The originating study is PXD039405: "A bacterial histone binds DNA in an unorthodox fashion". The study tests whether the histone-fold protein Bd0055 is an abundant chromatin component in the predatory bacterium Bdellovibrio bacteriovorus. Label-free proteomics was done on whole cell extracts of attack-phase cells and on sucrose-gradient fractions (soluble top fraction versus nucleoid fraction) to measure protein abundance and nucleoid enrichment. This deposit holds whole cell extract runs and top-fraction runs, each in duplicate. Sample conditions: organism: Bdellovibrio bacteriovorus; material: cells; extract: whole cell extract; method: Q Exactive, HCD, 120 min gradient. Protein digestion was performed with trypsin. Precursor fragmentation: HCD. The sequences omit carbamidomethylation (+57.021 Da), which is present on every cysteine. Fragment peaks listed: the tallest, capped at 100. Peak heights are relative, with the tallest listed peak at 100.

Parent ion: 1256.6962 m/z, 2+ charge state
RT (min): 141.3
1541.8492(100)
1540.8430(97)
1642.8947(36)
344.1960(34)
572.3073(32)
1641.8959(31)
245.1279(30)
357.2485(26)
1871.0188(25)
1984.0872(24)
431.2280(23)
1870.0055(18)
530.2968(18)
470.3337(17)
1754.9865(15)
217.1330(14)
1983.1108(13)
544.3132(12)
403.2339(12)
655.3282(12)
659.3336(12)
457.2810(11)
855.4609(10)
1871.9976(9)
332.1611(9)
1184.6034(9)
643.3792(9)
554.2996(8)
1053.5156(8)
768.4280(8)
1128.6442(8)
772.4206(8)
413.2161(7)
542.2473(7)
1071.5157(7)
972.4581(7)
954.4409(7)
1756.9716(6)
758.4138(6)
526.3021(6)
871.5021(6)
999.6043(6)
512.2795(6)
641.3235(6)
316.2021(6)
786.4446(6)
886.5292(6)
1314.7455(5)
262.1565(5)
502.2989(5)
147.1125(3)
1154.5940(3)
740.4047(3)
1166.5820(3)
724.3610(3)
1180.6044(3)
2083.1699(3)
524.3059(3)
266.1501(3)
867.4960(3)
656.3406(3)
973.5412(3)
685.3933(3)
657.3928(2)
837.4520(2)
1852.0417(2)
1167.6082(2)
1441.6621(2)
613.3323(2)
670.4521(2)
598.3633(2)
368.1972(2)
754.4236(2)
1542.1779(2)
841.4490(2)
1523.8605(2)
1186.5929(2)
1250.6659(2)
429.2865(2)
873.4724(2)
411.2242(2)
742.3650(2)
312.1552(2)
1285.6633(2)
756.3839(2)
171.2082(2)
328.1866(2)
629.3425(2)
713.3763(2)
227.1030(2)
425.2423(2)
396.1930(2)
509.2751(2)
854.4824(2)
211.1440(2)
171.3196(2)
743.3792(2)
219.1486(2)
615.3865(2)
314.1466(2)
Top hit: VSPFVLDLTPESVELSETVLPLK
Certainty: 99%
Mods: none; Chemical formula: C116H190N24O37; Theoretical neutral mass: 2511.3724 Da; Explained intensity: 67%; From protein: Sugar fermentation stimulation protein homolog (sfsA, P61662); Residues: 220-242; Observed mass: 2511.378 Da; Order not fixed by the main ion series: V1-F4, P10-E11, S16-E17, T18-V19, P21-L22
Fragment ions:
147.11 y1
266.15 b3-H2O
328.19 internal-VLD
332.16 internal-SPF
344.20 internal-PFV
357.25 y3
403.23 a4
413.22 b4-H2O
431.23 b4
457.28 internal-PFVL
470.33 y4
502.30 a5
512.28 b5-H2O
530.30 b5
542.25 internal-PESVE
572.31 internal-PFVLD
615.39 a6
643.38 b6
655.33 internal-PESVEL
670.45 y6
685.39 internal-PFVLDL
740.40 b7-H2O
758.41 b7
871.50 b8
886.53 y8
999.60 y9
1128.64 y10
1285.66 b12
1314.75 y12
1540.84 y14
1541.85 y14 isotope
1641.90 y15
1642.89 y15 isotope
1754.99 y16
1870.01 y17
1871.02 y17 isotope
1983.11 y18